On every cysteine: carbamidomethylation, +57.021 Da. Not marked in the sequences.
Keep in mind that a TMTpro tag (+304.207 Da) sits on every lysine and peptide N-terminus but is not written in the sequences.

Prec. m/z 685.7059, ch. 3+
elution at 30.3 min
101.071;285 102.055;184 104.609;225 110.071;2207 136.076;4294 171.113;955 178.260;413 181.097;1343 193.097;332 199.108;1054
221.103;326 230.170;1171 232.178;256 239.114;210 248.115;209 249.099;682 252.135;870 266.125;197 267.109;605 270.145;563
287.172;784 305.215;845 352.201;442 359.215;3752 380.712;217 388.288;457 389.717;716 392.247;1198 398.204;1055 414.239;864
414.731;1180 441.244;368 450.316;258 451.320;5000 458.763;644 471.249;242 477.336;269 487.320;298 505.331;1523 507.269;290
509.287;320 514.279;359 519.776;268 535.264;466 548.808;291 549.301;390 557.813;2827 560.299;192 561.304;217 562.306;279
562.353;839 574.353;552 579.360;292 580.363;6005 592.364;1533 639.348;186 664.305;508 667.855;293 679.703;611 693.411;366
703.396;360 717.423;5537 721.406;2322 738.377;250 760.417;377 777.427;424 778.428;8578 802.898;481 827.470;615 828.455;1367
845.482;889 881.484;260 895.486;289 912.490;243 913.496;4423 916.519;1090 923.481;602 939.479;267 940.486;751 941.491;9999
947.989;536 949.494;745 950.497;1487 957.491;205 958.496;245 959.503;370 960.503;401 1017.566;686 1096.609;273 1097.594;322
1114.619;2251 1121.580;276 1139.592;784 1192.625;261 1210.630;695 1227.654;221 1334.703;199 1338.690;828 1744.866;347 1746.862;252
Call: SLSEGYPTAQHEK (confident)
Modifications: only the fixed ones
Elemental formula: C78[13C]14H145N19[15N]4O29
Error: +1.4 ppm
Matched intensity: 85%
Bond coverage: 12 of 12
Protein: Very long-chain specific acyl-CoA dehydrogenase, mitochondrial (Acadvl, P50544)
Organism: Mus musculus
Precursor neutral mass: 2054.096 Da
Residues whose order the peaks leave open: none
Fragment annotation:
451.32 y(1)
580.36 y(2)
717.42 y(3)
359.22 y(3)^2
845.48 y(4)
916.52 y(5)
458.76 y(5)^2
1017.57 y(6)
509.29 y(6)^2
1114.62 y(7)
557.81 y(7)^2
639.35 y(8)^2
1334.70 y(9)
667.86 y(9)^2
392.25 b(1)
505.33 b(2)
592.36 b(3)
721.41 b(4)
778.43 b(5)
941.49 b(6)
1139.59 b(8)
1210.63 b(9)
1338.69 b(10)
738.38 b(11)^2
802.90 b(12)^2
562.35 y(2)-18
827.47 y(4)-18
828.46 y(4)-17
414.24 y(4)-18^2
414.73 y(4)-17^2
1096.61 y(7)-18
1097.59 y(7)-17
548.81 y(7)-18^2
549.30 y(7)-17^2
487.32 b(2)-18
574.35 b(3)-18
703.40 b(4)-18
760.42 b(5)-18
923.48 b(6)-18
1121.58 b(8)-18
1192.63 b(9)-18
477.34 a(2)
693.41 a(4)
913.50 a(6)
679.70 parent-18^3
171.11 PT-28 internal
181.10 PT-18 internal
199.11 PT internal
239.11 HE-28 internal
249.10 HE-18 internal
252.14 PTA-18 internal
266.13 QH internal
267.11 HE internal
270.15 PTA internal
398.20 PTAQ internal
535.26 PTAQH internal
664.31 PTAQHE internal
101.07 imm. Q
102.06 imm. E
110.07 imm. H
136.08 imm. Y
305.22 cleaved tag

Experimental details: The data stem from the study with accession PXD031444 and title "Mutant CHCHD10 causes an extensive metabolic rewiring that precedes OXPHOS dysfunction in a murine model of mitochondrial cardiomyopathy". Species sampled: Mus musculus. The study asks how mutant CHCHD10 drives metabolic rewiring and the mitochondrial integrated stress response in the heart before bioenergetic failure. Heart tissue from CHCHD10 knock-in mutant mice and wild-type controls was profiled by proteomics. Sample details: material: heart. Digestion was done with trypsin. Spectra were acquired by HCD fragmentation; the instrument was Orbitrap Fusion Lumos.